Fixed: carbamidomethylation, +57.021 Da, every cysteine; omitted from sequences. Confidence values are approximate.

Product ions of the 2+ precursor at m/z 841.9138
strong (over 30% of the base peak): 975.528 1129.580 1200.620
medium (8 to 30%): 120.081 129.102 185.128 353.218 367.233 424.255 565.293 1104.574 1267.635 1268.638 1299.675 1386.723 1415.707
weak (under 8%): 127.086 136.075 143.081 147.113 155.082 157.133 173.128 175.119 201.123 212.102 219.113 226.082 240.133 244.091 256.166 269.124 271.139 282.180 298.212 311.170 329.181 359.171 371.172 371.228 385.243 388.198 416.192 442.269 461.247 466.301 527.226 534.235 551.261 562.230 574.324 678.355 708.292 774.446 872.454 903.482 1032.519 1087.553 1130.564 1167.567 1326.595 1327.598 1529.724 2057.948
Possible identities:
1. GPNFYEPTVITGMTR [high, 99%]
Mods: none
Chemical formula: C75H115N19O23S
Calculated monoisotopic mass: 1681.8134 Da
Error: -0.2 ppm
Backbone bonds with an ion: 7 of 14
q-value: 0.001
From protein: Succinate-semialdehyde dehydrogenase (SMACR_00212, A0A8S9A7Z7)
Species: Sordaria macrospora
Measured neutral mass: 1681.813 Da
Termini: one end was not made by the enzyme
Residues whose order the peaks leave open: G1-P2, P7-V9, I10-T14
Peaks accounted for:
imm F: 120.08
a2: 127.09
imm Y: 136.08
b2: 155.08
y1: 175.12
b3: 269.12
internal PNF: 359.17
internal VITG: 371.23
a4: 388.20
b4: 416.19
b5-NH3: 562.23
y6: 678.36
b6: 708.29
y9: 975.53
y10-NH3: 1087.55
y10: 1104.57
y11: 1267.64
y11 iso1: 1268.64

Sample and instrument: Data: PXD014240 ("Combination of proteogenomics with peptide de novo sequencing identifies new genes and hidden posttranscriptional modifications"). Material from Sordaria macrospora was analysed. The sample: strain: R19027 (wild type); genotype: wild type; genome: PRJNA391581; material: mycelium; time: 7 days; medium: BMM liquid medium; method: trypsin digestion, pH 8. Protease used: trypsin.